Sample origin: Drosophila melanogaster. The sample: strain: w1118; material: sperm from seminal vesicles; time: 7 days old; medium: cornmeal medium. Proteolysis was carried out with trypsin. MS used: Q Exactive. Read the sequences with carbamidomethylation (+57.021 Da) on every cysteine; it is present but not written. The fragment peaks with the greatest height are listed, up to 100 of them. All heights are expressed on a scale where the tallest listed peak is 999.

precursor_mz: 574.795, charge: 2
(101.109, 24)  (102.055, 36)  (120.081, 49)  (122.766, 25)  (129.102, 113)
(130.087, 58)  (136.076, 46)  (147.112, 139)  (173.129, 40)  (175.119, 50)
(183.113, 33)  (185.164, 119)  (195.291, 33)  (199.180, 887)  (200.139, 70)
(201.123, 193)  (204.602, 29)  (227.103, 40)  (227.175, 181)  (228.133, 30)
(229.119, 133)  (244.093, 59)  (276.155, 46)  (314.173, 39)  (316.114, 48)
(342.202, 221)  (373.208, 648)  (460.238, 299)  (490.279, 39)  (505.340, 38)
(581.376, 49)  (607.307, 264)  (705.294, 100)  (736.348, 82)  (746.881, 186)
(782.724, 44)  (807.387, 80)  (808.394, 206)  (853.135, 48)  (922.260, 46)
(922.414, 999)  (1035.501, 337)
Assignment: ILDAEFSPEK - almost certain
Molecular formula: C52H81N11O18 | Theoretical neutral mass: 1147.5761 Da | Matched intensity: 79% | Backbone bonds with an ion: 9 of 9 | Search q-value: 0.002 | Order not shown by the fragments: none
Labelled peaks:
| m/z | ion |
|---|---|
| 922.414 | y8+ |
| 199.180 | a2+ |
| 373.208 | y3+ |
| 1035.501 | y9+ |
| 460.238 | y4+ |
| 607.307 | y5+ |
| 342.202 | b3+ |
| 201.123 | internal LD-CO |
| 227.175 | b2+ |
| 147.112 | y1+ |
| 229.119 | internal LD |
| 129.102 | y1-H2O+ |
| 736.348 | y6+ |
| 807.387 | y7+ |
| 130.087 | y1-NH3+ |
| 120.081 | immonium F |
| 316.114 | internal DAE |
| 276.155 | y2+ |
| 227.103 | internal PE |
| 102.055 | immonium E |
| 101.109 | immonium K |